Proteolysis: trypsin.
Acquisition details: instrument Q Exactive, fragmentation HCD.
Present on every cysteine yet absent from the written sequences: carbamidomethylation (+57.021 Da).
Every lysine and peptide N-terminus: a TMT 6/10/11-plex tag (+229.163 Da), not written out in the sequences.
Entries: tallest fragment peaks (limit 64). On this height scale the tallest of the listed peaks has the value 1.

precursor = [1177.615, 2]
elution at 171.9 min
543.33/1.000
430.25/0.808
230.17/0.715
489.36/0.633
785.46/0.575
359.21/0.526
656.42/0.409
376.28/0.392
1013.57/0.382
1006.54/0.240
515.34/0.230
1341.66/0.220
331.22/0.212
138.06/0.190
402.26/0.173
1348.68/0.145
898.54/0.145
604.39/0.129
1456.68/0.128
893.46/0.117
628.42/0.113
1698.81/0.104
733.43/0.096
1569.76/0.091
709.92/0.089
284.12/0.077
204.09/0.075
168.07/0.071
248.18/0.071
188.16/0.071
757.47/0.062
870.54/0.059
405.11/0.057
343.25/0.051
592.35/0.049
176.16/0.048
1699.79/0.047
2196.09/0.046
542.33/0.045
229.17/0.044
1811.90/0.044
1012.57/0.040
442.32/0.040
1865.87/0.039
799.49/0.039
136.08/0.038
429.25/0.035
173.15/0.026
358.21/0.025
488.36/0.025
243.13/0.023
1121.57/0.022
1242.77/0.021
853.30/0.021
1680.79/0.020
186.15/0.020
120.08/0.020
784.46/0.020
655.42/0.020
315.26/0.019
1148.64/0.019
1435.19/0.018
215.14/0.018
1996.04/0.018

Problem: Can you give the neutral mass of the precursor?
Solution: 2353.215 Da, where the mass equals 2 times (m/z − 1.00728).

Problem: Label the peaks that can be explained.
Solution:
136.08 Imm-Y
215.14 int IE-CO
230.17 intact tag
243.13 int IE
331.22 a1
359.21 b1
376.28 y1
402.26 a2
405.11 int CED
430.25 b2
489.36 y2
515.34 a3
543.33 b3
604.39 y3
628.42 a4
656.42 b4
733.43 y4
757.47 a5
785.46 b5
893.46 y5
898.54 b6
1006.54 y6
1013.57 b7
1121.57 y7
1341.66 y9
1348.68 b10
1456.68 y10
1569.76 y11
1680.79 y12-H2O
1698.81 y12
1811.90 y13
1865.87 b14

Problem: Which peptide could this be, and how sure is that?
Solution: EALIEIDYGDLCEDLK, probability 99%

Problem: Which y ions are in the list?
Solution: y1, y2, y3, y4, y5, y6, y7, y9, y10, y11, y12 and y13.

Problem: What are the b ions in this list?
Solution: b1, b2, b3, b4, b5, b6, b7, b10 and b14.

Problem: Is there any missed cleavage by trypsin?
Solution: No site was missed.

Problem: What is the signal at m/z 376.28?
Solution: m/z: 376.28 | Ion: y1 | Description: the last residue (K), charge 1+